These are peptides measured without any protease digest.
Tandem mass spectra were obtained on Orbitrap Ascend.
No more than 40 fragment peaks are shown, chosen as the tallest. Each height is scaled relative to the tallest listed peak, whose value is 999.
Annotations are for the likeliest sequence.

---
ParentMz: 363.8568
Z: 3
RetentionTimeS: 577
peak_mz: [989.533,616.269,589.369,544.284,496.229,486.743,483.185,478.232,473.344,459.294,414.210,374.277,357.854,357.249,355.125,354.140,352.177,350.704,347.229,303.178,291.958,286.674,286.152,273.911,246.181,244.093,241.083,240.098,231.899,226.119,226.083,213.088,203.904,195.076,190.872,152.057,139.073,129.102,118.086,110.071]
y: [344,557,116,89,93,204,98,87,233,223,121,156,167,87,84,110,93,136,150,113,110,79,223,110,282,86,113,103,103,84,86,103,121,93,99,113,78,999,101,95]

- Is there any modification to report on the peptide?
  No, none to report.

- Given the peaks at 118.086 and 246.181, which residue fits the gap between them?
  The step is 128.095; lysine (K) has residue mass 128.095 and matches it.

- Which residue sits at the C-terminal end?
  V = valine.

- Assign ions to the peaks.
  118.086 y1 +V | 246.181 y2 +K | 347.229 y3 +T | 589.369 y5 +NK | 486.743 b8++ | 286.674 y5-NH3++ | 350.704 y6-H2O++ | 240.098 b2-H2O | 241.083 b2-NH3 | 354.140 b3-H2O | 355.125 b3-NH3 | 483.185 b4-H2O | 478.232 b8-NH3++ | 357.854 p-H2O+++

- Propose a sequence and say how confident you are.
  QENENKTKV, near certain, 99%